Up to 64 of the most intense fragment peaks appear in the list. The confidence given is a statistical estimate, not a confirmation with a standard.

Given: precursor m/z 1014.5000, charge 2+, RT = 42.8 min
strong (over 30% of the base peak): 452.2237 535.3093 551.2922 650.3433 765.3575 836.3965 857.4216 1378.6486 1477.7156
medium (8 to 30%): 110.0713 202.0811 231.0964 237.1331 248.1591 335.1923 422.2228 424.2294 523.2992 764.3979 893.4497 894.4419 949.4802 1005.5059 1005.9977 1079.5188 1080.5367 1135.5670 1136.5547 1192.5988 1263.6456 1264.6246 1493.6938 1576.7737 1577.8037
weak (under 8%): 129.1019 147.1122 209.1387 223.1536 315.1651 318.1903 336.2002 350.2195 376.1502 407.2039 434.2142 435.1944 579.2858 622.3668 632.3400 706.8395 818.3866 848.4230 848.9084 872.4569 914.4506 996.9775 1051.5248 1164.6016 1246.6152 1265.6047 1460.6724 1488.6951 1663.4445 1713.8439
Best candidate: SNIHVVNEWIAN(+0.98)DISSTK (99%)
Chemical formula: C88H138N24O31
Calculated monoisotopic mass: 2026.9960 Da
Mass error: -5.2 ppm
Matched intensity: 89%
Bond coverage: 15 of 17
Order taken from the database: S1-N2, V6-N7
Peaks accounted for:
b5	551.2922
b4	452.2237
y6	650.3433
y13	1477.7156
y7	765.3575
y8	836.3965
b12	1378.6486
y15++	857.4216
y5	535.3093
y14	1576.7737
b8	893.4497
precursor-NH3++	1005.9977
b10	1192.5988
a5	523.2992
y4	422.2228
y10	1135.5670
a4	424.2294
y9	949.4802
Imm-H	110.0713
b11	1263.6456
b9	1079.5188
y3	335.1923
b2	202.0811
b7	764.3979
int. HV	237.1331
precursor-H2O++	1005.5059
y2	248.1591
b13	1493.6938
a9	1051.5248
int. HV-CO	209.1387
y15	1713.8439
y1	147.1122
y15-NH3++	848.9084
y13-NH3	1460.6724
b11-NH3	1246.6152
y15-H2O++	848.4230
y8-H2O	818.3866
y1-H2O	129.1019
int. IHV	350.2195
b4-NH3	435.1944
int. HVV	336.2002
b4-H2O	434.2142
b3	315.1651

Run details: Taxon: Homo sapiens. Digestion protease: trypsin. Fragmentation type: HCD.